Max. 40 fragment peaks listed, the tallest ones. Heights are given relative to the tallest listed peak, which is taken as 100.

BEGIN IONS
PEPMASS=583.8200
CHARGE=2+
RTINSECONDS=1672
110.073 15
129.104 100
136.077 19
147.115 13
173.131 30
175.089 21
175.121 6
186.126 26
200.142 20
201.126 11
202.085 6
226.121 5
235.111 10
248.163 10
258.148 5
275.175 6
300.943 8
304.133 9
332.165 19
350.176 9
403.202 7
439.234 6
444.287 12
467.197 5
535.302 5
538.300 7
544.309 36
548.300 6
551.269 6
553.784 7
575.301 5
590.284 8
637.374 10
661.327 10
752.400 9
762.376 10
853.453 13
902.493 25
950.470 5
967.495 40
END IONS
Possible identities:
* AKNTDVVTYR (99%)
Formula: C50H83N15O17
Monoisotopic mass: 1165.6091 Da
Share of listed intensity explained: 25%
Identified fragments:
ion	m/z
immonium Y	136.077
y1	175.121
b2	200.142
y3	439.234
y4	538.300
y9++	548.300
p-NH3++	575.301
y5	637.374
y6	752.400
y7	853.453
y8-NH3	950.470
y8	967.495

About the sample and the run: Recorded for this sample: material: bacterial cells; medium: meat simulation medium; time: exponential growth phase. Digested with trypsin. Mass spectrometer Q Exactive HF-X, fragmentation HCD.